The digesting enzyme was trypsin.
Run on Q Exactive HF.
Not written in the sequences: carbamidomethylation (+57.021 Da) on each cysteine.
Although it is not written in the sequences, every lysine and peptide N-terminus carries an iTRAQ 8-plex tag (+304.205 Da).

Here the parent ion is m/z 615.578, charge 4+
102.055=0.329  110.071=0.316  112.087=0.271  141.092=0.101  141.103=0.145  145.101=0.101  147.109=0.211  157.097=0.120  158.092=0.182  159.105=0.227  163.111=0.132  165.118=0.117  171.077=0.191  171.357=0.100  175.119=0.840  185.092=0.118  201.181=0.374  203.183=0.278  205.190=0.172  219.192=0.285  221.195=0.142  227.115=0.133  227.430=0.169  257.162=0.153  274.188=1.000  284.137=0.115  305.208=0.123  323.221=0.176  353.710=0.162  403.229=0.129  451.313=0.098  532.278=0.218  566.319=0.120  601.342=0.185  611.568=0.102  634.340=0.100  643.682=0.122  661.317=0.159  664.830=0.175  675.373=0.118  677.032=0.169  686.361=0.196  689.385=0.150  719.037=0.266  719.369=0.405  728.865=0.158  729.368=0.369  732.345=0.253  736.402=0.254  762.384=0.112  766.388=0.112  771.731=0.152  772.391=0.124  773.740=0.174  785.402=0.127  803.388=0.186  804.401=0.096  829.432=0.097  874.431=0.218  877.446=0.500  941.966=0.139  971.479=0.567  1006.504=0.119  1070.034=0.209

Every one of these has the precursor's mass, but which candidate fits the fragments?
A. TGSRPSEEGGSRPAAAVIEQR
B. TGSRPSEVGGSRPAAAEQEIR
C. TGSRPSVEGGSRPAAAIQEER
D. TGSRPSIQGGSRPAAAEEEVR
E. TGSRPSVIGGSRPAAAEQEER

D = TGSRPSIQGGSRPAAAEEEVR.

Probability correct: 0.99
Assignments:
imm E: 102.055
imm R-NH3: 112.087
internal-PS-CO: 157.097
y1-NH3: 158.092
y1: 175.119
internal-PS: 185.092
y2-NH3: 257.162
y2: 274.188
b4²⁺: 353.710
y3: 403.229
y4: 532.278
b8²⁺: 566.319
y5: 661.317
y13²⁺: 664.830
b18³⁺: 686.361
b4-NH3: 689.385
y14²⁺: 728.865
b19³⁺: 729.368
y6: 732.345
b12-NH3²⁺: 736.402
y15²⁺: 785.402
y7: 803.388
y8: 874.431
y17²⁺: 877.446
y9: 971.479